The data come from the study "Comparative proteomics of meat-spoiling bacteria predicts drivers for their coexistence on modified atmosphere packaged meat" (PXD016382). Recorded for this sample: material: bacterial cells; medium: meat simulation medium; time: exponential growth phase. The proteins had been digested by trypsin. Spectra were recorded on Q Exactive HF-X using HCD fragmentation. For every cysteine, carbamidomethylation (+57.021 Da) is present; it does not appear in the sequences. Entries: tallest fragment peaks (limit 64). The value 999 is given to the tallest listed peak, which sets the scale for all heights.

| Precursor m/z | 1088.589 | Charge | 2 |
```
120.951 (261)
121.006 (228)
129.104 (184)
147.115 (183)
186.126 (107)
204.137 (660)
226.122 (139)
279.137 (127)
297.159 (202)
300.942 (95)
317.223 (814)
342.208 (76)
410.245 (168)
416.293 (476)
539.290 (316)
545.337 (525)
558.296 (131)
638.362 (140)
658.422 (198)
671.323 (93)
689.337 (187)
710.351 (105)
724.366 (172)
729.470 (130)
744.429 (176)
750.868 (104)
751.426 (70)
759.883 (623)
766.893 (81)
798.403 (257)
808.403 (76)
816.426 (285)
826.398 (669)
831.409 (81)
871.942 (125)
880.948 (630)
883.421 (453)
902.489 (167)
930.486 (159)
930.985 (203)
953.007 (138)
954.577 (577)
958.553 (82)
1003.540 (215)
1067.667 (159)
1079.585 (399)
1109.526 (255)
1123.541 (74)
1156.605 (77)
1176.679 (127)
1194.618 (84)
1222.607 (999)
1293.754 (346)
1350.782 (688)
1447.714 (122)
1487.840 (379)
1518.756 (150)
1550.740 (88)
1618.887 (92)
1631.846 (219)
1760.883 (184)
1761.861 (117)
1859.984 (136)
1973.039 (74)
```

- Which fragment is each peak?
  y1 147.115, y2 204.137, y3 317.223, y4 416.293, y5 545.337, y6 658.422, y9 954.577, y10 1067.667, y12 1293.754, y13 1350.782, y14 1487.840, y14++ 744.429, y15 1618.887, y17++ 902.489, y18++ 953.007, y19++ 1003.540, b6 558.296, b7 689.337, b8 826.398, b9 883.421, b11 1109.526, b12 1222.607, b14 1447.714, b14++ 724.366, b15 1518.756, b15++ 759.883, b16 1631.846, b16++ 816.426, b17 1760.883, b17++ 880.948, b18++ 930.486, b19 1973.039, y1-H2O 129.104, y2-H2O 186.126, b7-H2O 671.323, b17-H2O++ 871.942, a8 798.403, a12 1194.618, precursor-H2O++ 1079.585, int PQ 226.122, int PQA 297.159, int IEV 342.208, int LPQA 410.245, int PQAIE 539.290, int PQAIEV 638.362, b18++ isotope 930.985

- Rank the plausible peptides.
  VATTGQMHGPELPQAIEVLGK - 99%

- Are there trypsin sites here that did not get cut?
  Count: 0.

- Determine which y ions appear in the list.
  y1, y2, y3, y4, y5, y6, y9, y10, y12, y13, y14, y15, y17, y18 and y19.

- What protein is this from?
  Glutamate--tRNA ligase (gltX, A0A1D2LJ95, Brochothrix thermosphacta), residues 458 to 478.

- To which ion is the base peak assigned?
  m/z 1222.607: b12, the first 12 residues (VATTGQMHGPEL), charge 1+.